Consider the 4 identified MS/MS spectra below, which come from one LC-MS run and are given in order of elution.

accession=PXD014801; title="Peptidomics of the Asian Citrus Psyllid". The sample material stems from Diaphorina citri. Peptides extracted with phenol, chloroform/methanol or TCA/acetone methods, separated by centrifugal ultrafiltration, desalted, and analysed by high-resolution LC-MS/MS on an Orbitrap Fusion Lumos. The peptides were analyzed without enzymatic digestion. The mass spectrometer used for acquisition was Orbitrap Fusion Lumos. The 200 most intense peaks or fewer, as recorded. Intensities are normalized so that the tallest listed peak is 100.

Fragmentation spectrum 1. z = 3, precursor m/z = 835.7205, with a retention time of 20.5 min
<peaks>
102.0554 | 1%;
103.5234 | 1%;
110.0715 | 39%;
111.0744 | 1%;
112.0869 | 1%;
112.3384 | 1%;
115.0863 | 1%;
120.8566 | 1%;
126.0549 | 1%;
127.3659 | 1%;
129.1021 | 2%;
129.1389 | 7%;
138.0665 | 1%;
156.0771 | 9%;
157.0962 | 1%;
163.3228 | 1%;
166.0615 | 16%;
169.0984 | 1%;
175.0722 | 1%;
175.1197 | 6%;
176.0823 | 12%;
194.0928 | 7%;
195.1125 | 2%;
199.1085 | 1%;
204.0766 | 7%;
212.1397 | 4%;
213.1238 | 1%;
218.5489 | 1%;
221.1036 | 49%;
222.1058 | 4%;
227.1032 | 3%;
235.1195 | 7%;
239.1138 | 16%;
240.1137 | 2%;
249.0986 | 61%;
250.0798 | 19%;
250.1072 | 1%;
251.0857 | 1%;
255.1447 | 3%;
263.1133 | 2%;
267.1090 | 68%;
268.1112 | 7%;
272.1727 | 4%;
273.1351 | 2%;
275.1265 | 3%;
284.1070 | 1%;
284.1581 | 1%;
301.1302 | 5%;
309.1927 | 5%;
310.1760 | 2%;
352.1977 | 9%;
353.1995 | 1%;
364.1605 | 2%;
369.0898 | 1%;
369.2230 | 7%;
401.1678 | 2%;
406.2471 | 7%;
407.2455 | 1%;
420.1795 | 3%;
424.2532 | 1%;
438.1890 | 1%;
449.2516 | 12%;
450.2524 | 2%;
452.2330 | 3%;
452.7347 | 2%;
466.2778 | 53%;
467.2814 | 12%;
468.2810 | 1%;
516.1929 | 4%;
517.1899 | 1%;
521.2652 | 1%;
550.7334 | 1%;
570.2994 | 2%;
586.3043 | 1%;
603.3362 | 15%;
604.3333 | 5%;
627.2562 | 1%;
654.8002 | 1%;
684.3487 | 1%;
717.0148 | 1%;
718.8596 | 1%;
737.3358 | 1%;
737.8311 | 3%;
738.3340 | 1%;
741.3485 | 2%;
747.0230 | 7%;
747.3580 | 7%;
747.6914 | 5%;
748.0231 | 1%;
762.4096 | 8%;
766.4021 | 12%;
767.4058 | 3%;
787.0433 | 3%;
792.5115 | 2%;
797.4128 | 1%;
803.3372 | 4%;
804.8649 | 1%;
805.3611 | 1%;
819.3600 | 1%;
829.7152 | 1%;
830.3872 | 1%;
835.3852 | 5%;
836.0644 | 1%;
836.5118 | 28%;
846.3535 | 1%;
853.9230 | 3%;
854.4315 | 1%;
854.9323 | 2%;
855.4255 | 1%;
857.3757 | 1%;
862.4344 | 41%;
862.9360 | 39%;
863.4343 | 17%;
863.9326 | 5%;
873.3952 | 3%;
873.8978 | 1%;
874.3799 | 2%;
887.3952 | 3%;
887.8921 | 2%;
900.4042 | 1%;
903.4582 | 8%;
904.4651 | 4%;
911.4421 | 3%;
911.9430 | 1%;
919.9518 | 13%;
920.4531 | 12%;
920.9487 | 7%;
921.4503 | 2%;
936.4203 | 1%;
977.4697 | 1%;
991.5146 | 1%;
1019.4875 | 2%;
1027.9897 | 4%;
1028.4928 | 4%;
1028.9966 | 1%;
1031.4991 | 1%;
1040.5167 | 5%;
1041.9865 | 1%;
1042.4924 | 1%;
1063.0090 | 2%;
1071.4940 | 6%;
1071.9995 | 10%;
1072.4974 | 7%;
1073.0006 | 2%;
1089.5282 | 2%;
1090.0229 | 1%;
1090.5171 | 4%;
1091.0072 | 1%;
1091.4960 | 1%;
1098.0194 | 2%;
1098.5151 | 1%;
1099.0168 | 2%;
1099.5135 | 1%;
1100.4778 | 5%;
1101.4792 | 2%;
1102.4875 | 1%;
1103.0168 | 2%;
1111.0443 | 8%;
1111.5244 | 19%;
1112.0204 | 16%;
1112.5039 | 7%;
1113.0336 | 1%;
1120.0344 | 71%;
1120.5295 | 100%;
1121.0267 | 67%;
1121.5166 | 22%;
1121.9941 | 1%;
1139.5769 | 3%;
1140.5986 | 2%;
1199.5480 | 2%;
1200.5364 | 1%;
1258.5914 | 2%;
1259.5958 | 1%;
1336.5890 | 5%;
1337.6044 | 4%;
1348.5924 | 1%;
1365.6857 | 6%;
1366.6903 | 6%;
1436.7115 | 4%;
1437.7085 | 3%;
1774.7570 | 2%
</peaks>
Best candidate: EHPSTDDMRAPEVHHYHPPPR
Confidence in the match: 99%
Precursor neutral mass: 2504.140 Da
Stretches of unproven order: E1-H2, M8-R9, P11-E12
Interpreted peaks: a1 102.0554 | Imm-H 110.0715 | Imm-H+i 111.0744 | Imm-R-NH3 112.0869 | int(AP) 169.0984 | y1 175.1197 | int(PP) 195.1125 | int(PE-CO) 199.1085 | int(PE) 227.1032 | int(HP) 235.1195 | a2 239.1138 | b2-H2O 249.0986 | y2-NH3 255.1447 | b2 267.1090 | b2+i 268.1112 | y2 272.1727 | int(HY-CO) 273.1351 | int(HH) 275.1265 | int(HY) 301.1302 | y3-NH3 352.1977 | y3-NH3+i 353.1995 | b3 364.1605 | y3 369.2230 | int(PSTD) 401.1678 | int(HHY) 438.1890 | y4-NH3 449.2516 | y4-NH3+i 450.2524 | y7^2 452.2330 | y7^2+i 452.7347 | y4 466.2778 | y4+i 467.2814 | y4+2i 468.2810 | int(PSTDD) 516.1929 | y9^2 570.2994 | y5-NH3 586.3043 | y5 603.3362 | y12^2 718.8596 | y19^3 747.0230 | y19^3+i 747.3580 | y19^3+2i 747.6914 | y19^3+3i 748.0231 | y6 766.4021 | y6+i 767.4058 | p-H2O^3 829.7152 | y14-NH3^2 853.9230 | y14-NH3^2+i 854.4315 | y14-NH3^2+2i 854.9323 | y14^2 862.4344 | y14^2+i 862.9360 | y14^2+2i 863.4343 | y14^2+3i 863.9326 | y7 903.4582 | y7+i 904.4651 | y15-NH3^2 911.4421 | y15-NH3^2+i 911.9430 | y15^2 919.9518 | y15^2+i 920.4531 | y15^2+2i 920.9487 | y15^2+3i 921.4503 | y16^2 977.4697 | y17-NH3^2 1019.4875 | y17^2 1027.9897 | y17^2+i 1028.4928 | y17^2+2i 1028.9966 | y8 1040.5167 | y18-NH3^2 1063.0090 | y18^2 1071.4940 | y18^2+i 1071.9995 | y18^2+2i 1072.4974 | y18^2+3i 1073.0006 | y19-H2O^2 1111.0443 | y19-NH3^2 1111.5244 | y19-NH3^2+i 1112.0204 | y19^2 1120.0344 | y19^2+i 1120.5295 | y19^2+2i 1121.0267 | y9 1139.5769 | y11 1365.6857 | y11+i 1366.6903 | y12 1436.7115 | y12+i 1437.7085

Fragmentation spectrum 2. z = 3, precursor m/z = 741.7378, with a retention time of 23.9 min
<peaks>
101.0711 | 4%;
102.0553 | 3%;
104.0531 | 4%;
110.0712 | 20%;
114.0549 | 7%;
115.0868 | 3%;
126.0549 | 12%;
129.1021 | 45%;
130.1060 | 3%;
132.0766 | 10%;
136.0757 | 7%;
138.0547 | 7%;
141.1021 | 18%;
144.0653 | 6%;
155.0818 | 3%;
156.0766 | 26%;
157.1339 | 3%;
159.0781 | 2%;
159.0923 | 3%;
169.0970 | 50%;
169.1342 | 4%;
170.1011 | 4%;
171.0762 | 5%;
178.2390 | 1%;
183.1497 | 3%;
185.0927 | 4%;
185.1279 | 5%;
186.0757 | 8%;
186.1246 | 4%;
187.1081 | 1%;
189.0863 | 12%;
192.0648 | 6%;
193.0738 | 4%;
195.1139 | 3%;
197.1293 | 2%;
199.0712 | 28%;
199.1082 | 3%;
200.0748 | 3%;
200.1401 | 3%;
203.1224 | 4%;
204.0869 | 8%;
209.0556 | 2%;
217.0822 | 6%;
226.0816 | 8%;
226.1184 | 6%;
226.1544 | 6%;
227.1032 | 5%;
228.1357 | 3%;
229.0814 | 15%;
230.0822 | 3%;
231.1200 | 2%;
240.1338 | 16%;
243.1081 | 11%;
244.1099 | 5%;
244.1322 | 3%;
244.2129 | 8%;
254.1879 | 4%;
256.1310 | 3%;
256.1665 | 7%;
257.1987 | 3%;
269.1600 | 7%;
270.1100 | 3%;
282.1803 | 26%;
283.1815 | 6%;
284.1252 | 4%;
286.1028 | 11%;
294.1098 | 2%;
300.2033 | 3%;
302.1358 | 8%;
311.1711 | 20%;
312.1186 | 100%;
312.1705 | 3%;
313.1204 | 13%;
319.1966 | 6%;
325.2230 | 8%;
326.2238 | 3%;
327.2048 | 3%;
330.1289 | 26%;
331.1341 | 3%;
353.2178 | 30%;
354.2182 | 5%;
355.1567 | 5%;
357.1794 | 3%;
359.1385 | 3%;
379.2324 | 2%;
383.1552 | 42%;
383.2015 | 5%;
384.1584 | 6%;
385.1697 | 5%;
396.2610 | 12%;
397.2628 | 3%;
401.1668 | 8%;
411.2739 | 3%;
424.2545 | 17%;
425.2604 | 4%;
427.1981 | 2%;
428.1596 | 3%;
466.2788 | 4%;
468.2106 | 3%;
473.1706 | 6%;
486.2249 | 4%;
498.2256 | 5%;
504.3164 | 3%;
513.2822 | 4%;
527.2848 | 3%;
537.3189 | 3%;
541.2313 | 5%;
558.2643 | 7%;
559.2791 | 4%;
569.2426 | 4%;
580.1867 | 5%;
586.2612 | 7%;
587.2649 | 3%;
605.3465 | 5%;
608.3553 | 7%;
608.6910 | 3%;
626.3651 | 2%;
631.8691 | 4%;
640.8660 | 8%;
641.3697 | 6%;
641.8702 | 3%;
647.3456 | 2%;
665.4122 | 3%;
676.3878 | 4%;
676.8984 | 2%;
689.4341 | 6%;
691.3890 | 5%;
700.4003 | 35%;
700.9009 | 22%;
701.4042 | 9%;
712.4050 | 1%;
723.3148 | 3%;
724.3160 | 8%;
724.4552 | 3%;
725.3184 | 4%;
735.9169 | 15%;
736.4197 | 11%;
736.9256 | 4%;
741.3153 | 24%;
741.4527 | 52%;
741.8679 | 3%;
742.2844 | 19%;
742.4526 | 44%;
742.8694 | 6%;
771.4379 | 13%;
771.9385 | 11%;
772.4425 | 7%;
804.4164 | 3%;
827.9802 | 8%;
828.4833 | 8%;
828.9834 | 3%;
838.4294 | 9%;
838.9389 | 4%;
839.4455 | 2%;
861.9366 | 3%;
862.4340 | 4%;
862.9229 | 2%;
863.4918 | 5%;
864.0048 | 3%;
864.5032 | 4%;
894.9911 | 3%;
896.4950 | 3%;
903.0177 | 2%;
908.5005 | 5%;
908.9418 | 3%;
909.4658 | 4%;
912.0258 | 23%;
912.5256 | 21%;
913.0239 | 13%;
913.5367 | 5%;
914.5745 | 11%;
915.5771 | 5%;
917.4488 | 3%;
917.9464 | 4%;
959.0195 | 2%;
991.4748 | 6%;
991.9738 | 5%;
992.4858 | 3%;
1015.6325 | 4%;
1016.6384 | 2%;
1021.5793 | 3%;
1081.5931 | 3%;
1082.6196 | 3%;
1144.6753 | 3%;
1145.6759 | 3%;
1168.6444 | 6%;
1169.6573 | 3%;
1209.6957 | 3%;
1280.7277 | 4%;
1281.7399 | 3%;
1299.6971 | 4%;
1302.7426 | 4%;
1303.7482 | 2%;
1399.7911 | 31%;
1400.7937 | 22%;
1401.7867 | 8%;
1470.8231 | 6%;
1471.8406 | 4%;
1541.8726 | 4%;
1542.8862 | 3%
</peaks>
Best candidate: [Acetyl]-ADTAPAIAAPSAETPKGKGKKAT
Confidence in the match: 99%
Precursor neutral mass: 2222.192 Da
Stretches of unproven order: P15-K16, G17-K18, G19-K20, K21-T23
Interpreted peaks: y1-H2O 102.0553 | b1 114.0549 | b2 229.0814 | b2+i 230.0822 | int(APA) 240.1338 | int(APS) 256.1310 | int(AIA) 256.1665 | int(PAI) 282.1803 | int(PAI)+i 283.1815 | a3 302.1358 | b3-H2O 312.1186 | b3-H2O+i 313.1204 | y3 319.1966 | int(TPK) 327.2048 | b3 330.1289 | b3+i 331.1341 | int(APAI) 353.2178 | int(APAI)+i 354.2182 | b4-H2O 383.1552 | b4-H2O+i 384.1584 | int(DTAP) 385.1697 | b4 401.1668 | int(PKGK) 411.2739 | int(PAIAA) 424.2545 | int(PAIAA)+i 425.2604 | b5 498.2256 | y5 504.3164 | y12^2 608.3553 | y7 689.4341 | y14-H2O^2 691.3890 | y14^2 700.4003 | y14^2+i 700.9009 | y14^2+2i 701.4042 | y15^2 735.9169 | y15^2+i 736.4197 | y15^2+2i 736.9256 | y16^2 771.4379 | y16^2+i 771.9385 | y16^2+2i 772.4425 | y17^2 827.9802 | y17^2+i 828.4833 | y17^2+2i 828.9834 | y18^2 863.4918 | y19-H2O^2 903.0177 | y19^2 912.0258 | y19^2+i 912.5256 | y19^2+2i 913.0239 | y9 914.5745 | y9+i 915.5771 | y10 1015.6325 | y10+i 1016.6384 | y11 1144.6753 | y11+i 1145.6759 | y13 1302.7426 | y13+i 1303.7482 | y14 1399.7911 | y14+i 1400.7937 | y14+2i 1401.7867 | y15 1470.8231 | y16 1541.8726 | y16+i 1542.8862

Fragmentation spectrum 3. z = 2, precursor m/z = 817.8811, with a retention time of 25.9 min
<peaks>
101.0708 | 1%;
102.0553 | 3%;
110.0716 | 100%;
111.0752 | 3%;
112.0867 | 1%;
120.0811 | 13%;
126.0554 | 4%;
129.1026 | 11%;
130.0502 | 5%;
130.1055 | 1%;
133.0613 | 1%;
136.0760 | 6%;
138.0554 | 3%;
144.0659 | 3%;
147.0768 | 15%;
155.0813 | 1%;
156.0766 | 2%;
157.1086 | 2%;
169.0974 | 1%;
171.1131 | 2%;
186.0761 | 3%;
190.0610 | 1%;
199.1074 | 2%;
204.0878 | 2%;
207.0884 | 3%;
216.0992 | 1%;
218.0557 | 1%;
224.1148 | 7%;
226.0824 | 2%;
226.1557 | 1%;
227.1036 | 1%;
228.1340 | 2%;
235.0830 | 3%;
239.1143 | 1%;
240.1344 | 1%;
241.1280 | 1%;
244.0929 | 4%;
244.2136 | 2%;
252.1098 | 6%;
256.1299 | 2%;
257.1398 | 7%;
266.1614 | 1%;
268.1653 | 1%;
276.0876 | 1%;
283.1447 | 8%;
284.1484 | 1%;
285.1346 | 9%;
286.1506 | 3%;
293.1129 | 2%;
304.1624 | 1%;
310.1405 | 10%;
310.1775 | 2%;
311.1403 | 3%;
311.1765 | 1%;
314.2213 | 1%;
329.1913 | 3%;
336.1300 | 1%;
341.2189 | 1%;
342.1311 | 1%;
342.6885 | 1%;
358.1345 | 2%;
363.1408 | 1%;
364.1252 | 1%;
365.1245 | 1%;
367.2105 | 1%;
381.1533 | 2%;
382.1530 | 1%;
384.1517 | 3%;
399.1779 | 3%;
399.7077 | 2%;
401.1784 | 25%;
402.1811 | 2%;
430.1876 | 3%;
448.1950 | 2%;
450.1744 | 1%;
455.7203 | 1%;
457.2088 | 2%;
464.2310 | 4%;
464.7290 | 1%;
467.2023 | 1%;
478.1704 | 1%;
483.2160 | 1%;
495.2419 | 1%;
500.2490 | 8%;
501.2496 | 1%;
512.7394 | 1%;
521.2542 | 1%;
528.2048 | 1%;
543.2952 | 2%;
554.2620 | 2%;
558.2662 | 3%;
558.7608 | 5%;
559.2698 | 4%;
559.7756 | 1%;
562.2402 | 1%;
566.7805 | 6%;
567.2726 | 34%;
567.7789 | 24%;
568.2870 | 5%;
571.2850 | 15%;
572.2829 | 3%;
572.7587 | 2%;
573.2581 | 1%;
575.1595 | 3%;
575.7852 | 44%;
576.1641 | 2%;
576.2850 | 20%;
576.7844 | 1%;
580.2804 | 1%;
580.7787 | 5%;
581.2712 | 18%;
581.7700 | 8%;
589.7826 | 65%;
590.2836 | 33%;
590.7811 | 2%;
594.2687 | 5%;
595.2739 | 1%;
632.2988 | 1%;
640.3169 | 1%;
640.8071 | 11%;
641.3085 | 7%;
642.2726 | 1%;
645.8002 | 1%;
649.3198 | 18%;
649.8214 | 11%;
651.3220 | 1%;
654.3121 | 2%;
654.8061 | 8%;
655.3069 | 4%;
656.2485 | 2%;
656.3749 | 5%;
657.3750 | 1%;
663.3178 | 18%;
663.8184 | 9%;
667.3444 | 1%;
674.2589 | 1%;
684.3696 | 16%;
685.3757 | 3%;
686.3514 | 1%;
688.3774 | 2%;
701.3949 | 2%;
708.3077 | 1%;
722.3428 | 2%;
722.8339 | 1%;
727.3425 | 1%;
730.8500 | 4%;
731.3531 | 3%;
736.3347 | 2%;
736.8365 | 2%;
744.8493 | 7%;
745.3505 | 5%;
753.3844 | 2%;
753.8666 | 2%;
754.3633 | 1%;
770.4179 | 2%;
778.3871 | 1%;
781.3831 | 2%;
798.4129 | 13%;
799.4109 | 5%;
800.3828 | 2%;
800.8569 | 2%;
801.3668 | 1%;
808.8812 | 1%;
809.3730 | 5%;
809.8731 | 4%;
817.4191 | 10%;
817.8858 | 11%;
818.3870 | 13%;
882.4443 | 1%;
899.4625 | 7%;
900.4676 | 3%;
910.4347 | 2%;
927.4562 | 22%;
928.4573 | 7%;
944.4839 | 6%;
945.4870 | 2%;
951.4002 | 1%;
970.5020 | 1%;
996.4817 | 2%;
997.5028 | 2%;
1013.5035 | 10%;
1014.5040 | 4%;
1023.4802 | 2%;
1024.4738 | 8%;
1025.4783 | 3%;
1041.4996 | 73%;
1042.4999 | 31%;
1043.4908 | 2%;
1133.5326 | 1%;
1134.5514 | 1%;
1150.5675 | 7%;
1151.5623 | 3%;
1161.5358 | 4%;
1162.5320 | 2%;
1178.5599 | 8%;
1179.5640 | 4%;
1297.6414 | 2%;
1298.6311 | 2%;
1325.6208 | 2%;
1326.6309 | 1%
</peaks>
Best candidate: REDVALNENHFYQ
Confidence in the match: 99%
Precursor neutral mass: 1633.748 Da
Stretches of unproven order: R1-E2
Interpreted peaks: Imm-Q 101.0708 | Imm-E 102.0553 | Imm-H 110.0716 | Imm-H+i 111.0752 | Imm-R-NH3 112.0867 | Imm-F 120.0811 | y1-NH3 130.0502 | Imm-Y 136.0760 | y1 147.0768 | int(VA) 171.1131 | int(NE-CO) 216.0992 | int(NH-CO) 224.1148 | int(NE-H2O) 226.0824 | int(LN) 228.1340 | int(NE) 244.0929 | int(NH) 252.1098 | int(HF-CO) 257.1398 | int(FY-CO) 283.1447 | int(FY-CO)+i 284.1484 | int(HF) 285.1346 | b2 286.1506 | y2-NH3 293.1129 | y2 310.1405 | int(FY) 311.1403 | b6^2 342.6885 | int(NEN) 358.1345 | int(ENH-H2O) 363.1408 | int(ENH) 381.1533 | b3-NH3 384.1517 | int(NHF) 399.1779 | b7^2 399.7077 | b3 401.1784 | b3+i 402.1811 | b8-NH3^2 455.7203 | y3 457.2088 | b8^2 464.2310 | b8^2+i 464.7290 | y7-H2O^2 467.2023 | b4-NH3 483.2160 | b4 500.2490 | b4+i 501.2496 | b9-NH3^2 512.7394 | b9^2 521.2542 | b5-NH3 554.2620 | int(NHFY) 562.2402 | b5 571.2850 | b5+i 572.2829 | b10-H2O^2 580.7787 | b10-NH3^2 581.2712 | b10-NH3^2+i 581.7700 | b10^2 589.7826 | b10^2+i 590.2836 | b10^2+2i 590.7811 | y4 594.2687 | y4+i 595.2739 | b11-H2O^2 654.3121 | b11-NH3^2 654.8061 | b11-NH3^2+i 655.3069 | a6 656.3749 | a6+i 657.3750 | b11^2 663.3178 | b11^2+i 663.8184 | b6-NH3 667.3444 | b6 684.3696 | b6+i 685.3757 | y5 708.3077 | b12-NH3^2 736.3347 | b12-NH3^2+i 736.8365 | b12^2 744.8493 | b12^2+i 745.3505 | a7 770.4179 | b7-NH3 781.3831 | b7 798.4129 | b7+i 799.4109 | p-H2O^2 808.8812 | p-NH3^2 809.3730 | p-NH3^2+i 809.8731 | p^2 817.8858 | p^2+i 818.3870 | a8 899.4625 | a8+i 900.4676 | b8-NH3 910.4347 | b8 927.4562 | b8+i 928.4573 | y7 951.4002 | a9 1013.5035 | a9+i 1014.5040 | b9-H2O 1023.4802 | b9-NH3 1024.4738 | b9-NH3+i 1025.4783 | b9 1041.4996 | b9+i 1042.4999 | a10 1150.5675 | a10+i 1151.5623 | b10-NH3 1161.5358 | b10-NH3+i 1162.5320 | b10 1178.5599 | b10+i 1179.5640 | b11 1325.6208 | b11+i 1326.6309

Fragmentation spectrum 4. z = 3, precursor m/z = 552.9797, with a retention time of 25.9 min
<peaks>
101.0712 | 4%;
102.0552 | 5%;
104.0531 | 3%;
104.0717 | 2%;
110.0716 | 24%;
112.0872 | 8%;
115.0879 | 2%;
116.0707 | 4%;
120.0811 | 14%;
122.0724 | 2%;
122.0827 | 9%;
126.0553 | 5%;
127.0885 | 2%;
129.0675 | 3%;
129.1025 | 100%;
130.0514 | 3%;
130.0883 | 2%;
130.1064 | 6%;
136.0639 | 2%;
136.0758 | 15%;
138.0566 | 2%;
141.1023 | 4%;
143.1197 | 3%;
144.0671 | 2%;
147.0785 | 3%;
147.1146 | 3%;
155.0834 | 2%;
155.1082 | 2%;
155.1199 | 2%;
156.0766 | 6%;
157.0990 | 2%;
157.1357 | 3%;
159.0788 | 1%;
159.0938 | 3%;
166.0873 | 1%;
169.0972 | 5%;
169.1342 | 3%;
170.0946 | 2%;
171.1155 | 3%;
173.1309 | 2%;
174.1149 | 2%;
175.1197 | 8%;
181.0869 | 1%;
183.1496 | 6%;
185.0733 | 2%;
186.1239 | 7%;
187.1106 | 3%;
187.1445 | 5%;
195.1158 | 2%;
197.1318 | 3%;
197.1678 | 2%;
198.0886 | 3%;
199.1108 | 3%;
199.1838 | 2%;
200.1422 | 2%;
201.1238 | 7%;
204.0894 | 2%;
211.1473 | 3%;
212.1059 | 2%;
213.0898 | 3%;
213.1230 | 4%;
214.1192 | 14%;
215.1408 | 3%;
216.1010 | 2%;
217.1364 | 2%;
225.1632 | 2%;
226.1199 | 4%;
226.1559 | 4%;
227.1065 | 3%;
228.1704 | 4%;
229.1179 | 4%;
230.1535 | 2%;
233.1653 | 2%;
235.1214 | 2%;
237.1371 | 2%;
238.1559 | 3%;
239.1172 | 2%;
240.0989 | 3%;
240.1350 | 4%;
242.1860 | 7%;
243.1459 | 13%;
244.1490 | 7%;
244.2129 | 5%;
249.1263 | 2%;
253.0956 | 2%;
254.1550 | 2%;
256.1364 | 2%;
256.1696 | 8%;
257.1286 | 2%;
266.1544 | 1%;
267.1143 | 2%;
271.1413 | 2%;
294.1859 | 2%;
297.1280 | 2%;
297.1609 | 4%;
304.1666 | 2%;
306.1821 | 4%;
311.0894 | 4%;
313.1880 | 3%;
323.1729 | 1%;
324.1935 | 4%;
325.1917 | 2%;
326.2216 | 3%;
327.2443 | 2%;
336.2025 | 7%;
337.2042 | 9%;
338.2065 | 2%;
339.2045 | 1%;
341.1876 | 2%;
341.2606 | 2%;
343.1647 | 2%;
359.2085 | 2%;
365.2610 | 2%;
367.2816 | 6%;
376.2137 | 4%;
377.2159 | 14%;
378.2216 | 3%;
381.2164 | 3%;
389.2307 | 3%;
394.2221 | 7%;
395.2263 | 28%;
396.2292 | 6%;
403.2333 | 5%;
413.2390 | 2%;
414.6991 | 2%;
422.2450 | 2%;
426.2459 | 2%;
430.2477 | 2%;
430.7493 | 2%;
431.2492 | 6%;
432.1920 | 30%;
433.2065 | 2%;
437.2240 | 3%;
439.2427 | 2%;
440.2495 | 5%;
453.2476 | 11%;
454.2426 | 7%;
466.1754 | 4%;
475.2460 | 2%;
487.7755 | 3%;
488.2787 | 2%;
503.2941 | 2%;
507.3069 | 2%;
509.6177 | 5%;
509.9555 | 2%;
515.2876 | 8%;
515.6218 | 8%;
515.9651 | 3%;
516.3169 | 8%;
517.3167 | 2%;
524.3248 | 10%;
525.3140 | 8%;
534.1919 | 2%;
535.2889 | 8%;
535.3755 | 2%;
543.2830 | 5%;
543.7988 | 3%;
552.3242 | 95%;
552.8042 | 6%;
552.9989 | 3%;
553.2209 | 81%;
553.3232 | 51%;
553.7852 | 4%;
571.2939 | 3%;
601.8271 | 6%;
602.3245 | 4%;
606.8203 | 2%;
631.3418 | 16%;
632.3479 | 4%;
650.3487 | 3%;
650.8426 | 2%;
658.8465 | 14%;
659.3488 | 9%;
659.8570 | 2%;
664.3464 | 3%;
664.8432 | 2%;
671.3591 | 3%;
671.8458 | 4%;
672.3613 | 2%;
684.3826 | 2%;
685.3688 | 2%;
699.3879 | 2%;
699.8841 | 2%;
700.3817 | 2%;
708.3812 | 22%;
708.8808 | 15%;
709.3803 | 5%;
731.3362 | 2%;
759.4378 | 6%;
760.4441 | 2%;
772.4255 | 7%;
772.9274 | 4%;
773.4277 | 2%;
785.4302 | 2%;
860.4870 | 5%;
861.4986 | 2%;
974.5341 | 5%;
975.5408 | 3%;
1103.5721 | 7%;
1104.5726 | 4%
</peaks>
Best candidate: IKVNVENTKDIVER
Confidence in the match: 99%
Precursor neutral mass: 1655.917 Da
Stretches of unproven order: none
Interpreted peaks: Imm-E 102.0552 | Imm-R-NH3 112.0872 | y1 175.1197 | b2-NH3 225.1632 | b2 242.1860 | y2 304.1666 | b3 341.2606 | y3 403.2333 | y7^2 430.7493 | y8^2 487.7755 | y8^2+i 488.2787 | y13^3 515.2876 | y13^3+i 515.6218 | y4 516.3169 | y4+i 517.3167 | y9-H2O^2 543.2830 | y10^2 601.8271 | y10^2+i 602.3245 | y5 631.3418 | y5+i 632.3479 | y11^2 658.8465 | y11^2+i 659.3488 | y12-H2O^2 699.3879 | y12-H2O^2+i 699.8841 | y12-H2O^2+2i 700.3817 | y12^2 708.3812 | y12^2+i 708.8808 | y12^2+2i 709.3803 | y6 759.4378 | y6+i 760.4441 | y13^2 772.4255 | y13^2+i 772.9274 | y13^2+2i 773.4277 | y7 860.4870 | y8 974.5341 | y8+i 975.5408 | y9 1103.5721 | y9+i 1104.5726